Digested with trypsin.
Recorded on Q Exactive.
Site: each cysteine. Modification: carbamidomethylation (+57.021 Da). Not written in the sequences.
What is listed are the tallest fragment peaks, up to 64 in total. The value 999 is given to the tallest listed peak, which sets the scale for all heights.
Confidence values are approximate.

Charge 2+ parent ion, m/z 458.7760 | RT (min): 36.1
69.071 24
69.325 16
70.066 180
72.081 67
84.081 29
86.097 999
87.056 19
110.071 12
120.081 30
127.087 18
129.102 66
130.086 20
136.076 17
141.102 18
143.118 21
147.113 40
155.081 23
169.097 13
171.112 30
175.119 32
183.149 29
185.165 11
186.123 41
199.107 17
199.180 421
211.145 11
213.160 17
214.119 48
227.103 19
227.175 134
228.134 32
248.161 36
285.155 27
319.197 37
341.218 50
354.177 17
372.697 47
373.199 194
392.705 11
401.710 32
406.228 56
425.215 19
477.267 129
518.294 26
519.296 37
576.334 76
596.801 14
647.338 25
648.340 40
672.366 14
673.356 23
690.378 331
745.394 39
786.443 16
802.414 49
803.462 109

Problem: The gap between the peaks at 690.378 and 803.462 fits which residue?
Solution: Between the peaks lies a gap of 113.084, matching leucine or isoleucine (L/I), for which the residue mass is 113.084.

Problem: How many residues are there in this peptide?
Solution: It contains 9 residues.

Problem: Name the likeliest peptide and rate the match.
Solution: {"ILNVASATK": "confident"}

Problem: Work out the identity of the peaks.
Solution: 147.113 [y1], 248.161 [y2], 319.197 [y3], 406.228 [y4], 477.267 [y5], 576.334 [y6], 690.378 [y7], 803.462 [y8], 227.175 [b2], 341.218 [b3], 129.102 [y1-18], 130.086 [y1-17], 672.366 [y7-18], 673.356 [y7-17], 786.443 [y8-17], 199.180 [a2], 143.118 [internal-VA-28], 171.112 [internal-VA], 186.123 [internal-NV-28], 214.119 [internal-NV], 228.134 [internal-LN], 285.155 [internal-NVA], 72.081 [imm(V)], 84.081 [imm(K-17)], 86.097 [imm(L/I)], 87.056 [imm(N)]

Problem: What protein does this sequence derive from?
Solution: DNA topoisomerase 4 subunit B (gyrB_1, A0A9W6GSE9, Methylocystis echinoides), residues 483 to 491; it is shared, with other genes numbering 1.

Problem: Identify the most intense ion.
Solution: The signal at m/z 86.097 is annotated imm(L/I): the immonium ion of leucine or isoleucine.